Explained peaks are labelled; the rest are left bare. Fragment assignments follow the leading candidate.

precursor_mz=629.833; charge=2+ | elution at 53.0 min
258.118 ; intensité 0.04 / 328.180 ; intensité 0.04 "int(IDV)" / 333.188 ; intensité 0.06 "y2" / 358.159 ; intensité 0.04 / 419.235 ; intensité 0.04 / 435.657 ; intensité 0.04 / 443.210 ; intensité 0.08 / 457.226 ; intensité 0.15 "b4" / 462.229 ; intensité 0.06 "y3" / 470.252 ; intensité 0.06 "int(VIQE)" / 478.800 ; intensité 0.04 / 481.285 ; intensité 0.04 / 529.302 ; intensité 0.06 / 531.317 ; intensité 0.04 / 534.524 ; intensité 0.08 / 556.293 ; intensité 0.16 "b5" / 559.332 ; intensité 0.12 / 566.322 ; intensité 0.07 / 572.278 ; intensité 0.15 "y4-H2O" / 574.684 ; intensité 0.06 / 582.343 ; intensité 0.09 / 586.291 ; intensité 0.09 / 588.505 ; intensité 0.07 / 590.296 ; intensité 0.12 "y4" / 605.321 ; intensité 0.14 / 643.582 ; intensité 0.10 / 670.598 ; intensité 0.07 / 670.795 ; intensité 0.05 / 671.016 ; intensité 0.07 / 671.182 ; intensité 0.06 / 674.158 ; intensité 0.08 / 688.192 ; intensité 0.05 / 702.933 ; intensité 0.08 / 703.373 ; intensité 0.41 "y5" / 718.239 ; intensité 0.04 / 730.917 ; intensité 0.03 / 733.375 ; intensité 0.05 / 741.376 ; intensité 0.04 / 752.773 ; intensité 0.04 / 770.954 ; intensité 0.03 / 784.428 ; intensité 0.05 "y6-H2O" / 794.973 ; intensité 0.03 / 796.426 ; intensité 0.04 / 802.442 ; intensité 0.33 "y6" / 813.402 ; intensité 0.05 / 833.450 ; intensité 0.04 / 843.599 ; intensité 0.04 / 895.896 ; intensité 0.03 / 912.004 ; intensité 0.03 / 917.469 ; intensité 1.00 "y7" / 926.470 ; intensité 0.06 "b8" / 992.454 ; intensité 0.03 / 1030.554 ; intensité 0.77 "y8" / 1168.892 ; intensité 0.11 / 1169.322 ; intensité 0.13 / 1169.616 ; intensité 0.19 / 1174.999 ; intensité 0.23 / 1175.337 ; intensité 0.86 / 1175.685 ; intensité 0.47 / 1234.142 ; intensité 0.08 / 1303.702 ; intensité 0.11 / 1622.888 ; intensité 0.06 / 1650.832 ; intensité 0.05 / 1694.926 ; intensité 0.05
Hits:
1. DIIDVIQEKW [confident]
Mods: none
Theoretical neutral mass: 1257.6605 Da
Intensity explained: 43%
Cleavages seen: 7 of 9
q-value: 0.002
Source protein: Density-regulated protein (DENR, O43583)
Species: Homo sapiens
Measured neutral mass: 1257.651 Da
Order not shown by the fragments: D1-I2, K9-W10

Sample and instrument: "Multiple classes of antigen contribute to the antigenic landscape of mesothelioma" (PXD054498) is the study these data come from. The origin of the sample is Homo sapiens. Conditions of this sample: material: pleural effusion cells; clinical group: epithelioid malignant pleural mesothelioma; extract: HLA class I peptides (W6/32 immunoprecipitation). The peptides under study were measured in the absence of a protease digestion step. Which instrument? Bruker Daltonics timsTOF series.